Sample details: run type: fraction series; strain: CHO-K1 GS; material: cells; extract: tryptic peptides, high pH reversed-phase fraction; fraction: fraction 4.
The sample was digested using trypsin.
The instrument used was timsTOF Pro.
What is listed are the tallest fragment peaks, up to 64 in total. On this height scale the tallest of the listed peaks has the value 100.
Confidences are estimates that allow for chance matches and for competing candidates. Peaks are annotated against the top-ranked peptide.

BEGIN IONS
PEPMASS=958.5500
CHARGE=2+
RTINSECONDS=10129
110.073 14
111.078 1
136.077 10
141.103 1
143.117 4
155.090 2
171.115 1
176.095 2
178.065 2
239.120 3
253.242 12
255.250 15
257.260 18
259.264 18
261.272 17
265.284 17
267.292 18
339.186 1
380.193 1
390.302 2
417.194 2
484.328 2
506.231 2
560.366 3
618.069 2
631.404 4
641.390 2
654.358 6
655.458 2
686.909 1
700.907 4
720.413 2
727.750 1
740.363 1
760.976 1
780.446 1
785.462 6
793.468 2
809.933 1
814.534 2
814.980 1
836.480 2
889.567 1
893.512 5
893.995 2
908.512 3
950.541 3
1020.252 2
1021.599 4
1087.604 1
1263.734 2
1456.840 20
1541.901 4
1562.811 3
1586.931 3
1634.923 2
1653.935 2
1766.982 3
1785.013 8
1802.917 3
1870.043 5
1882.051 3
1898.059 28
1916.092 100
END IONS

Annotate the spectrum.
654.358 -> y6; 560.366 -> b3; 631.404 -> b4; 908.512 -> b6; 1021.599 -> b7; 1456.840 -> b11; 785.462 -> b12(2+); 1785.013 -> b14; 720.413 -> b11-NH3(2+); 1653.935 -> b13-NH3; 1766.982 -> b14-H2O; 390.302 -> a1; 1916.092 -> p; 110.073 -> immonium H; 136.077 -> immonium Y; 111.078 -> immonium H isotope

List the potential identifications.
(tmtpro)-LAAAYNLLQHGITNL 0.99

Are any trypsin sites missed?
Count: 0.

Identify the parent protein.
ATP-dependent 6-phosphofructokinase (Pfkl, A0A8C2M7T8), residues 99 to 113 (shared; other genes: 1).

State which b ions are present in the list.
b3, b4, b6, b7, b11, b12 and b14.

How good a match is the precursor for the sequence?
With a calculated m/z of 958.5499, the error comes to +0.1 ppm.